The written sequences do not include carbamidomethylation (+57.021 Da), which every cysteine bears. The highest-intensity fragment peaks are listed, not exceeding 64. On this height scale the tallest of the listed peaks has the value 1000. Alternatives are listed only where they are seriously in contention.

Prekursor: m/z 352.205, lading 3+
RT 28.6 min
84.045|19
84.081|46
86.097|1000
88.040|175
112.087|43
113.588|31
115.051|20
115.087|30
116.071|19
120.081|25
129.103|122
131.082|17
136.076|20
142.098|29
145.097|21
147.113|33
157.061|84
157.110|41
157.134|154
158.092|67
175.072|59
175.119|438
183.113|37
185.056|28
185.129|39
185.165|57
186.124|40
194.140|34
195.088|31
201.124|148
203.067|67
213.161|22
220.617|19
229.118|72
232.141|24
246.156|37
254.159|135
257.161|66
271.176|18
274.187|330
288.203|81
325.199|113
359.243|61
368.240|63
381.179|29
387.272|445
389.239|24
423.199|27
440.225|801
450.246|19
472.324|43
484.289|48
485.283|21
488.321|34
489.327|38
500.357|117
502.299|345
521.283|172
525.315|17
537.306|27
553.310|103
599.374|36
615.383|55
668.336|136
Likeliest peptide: RPADLDLVR
Match confidence: confident
Runners-up: none
Formula: C45H79N15O14
Calculated monoisotopic mass: 1053.5931 Da
Order not shown by the fragments: R1-P2
Matched peaks:
| m/z | ion |
|---|---|
| 86.097 | immonium L/I |
| 88.040 | immonium D |
| 112.087 | immonium R-NH3 |
| 157.110 | y1-H2O |
| 158.092 | y1-NH3 |
| 175.119 | y1 |
| 185.165 | LV-CO internal |
| 194.140 | y3^2 |
| 201.124 | DL-CO internal |
| 213.161 | LV internal |
| 220.617 | b4^2 |
| 229.118 | DL internal |
| 254.159 | b2 |
| 257.161 | y2-NH3 |
| 274.187 | y2 |
| 325.199 | b3 |
| 387.272 | y3 |
| 423.199 | b4-NH3 |
| 440.225 | b4 |
| 484.289 | y4-H2O |
| 502.299 | y4 |
| 525.315 | a5 |
| 553.310 | b5 |
| 615.383 | y5 |
| 668.336 | b6 |

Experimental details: The sample comes from Frankia alni ACN14a. Conditions of this sample: strain: ACN14a. The protein sample was treated with trypsin for digestion. Instrument for these spectra: Q Exactive.